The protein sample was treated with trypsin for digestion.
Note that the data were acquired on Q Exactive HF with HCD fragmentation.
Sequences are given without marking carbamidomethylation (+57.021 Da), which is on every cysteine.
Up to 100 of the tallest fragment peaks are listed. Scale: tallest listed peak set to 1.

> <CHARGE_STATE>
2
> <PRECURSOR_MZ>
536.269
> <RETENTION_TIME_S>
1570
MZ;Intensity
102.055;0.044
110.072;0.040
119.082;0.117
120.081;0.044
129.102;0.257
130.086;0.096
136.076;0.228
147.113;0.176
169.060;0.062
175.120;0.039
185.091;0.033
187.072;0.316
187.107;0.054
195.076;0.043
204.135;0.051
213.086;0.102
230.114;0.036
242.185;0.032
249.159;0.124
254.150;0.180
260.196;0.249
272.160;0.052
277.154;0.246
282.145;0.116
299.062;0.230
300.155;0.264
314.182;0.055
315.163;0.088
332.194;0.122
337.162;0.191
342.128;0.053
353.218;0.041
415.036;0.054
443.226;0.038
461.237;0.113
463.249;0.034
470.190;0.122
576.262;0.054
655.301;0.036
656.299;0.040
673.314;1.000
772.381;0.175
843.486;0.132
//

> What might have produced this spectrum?
EGIVPDEQGK
Reliability: secure, 99%

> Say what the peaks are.
102.06 a1
129.10 y1-H2O
130.09 y1-NH3
147.11 y1
169.06 b2-H2O
185.09 int(PD-CO)
187.07 b2
187.11 y2-NH3
204.14 y2
213.09 int(PD)
272.16 a3
282.15 b3-H2O
300.16 b3
314.18 y3-H2O
315.16 y3-NH3
332.19 y3
337.16 y6^2
342.13 int(PDE)
443.23 y4-H2O
461.24 y4
470.19 int(PDEQ)
576.26 y5
655.30 y6-H2O
656.30 y6-NH3
673.31 y6
772.38 y7

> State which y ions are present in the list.
y1, y2, y3, y4, y5, y6 and y7.

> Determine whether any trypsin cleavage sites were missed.
None present.

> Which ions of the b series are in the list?
b2 and b3.

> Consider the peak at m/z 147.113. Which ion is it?
m/z 147.113 is y1: the last residue (K), charge 1+.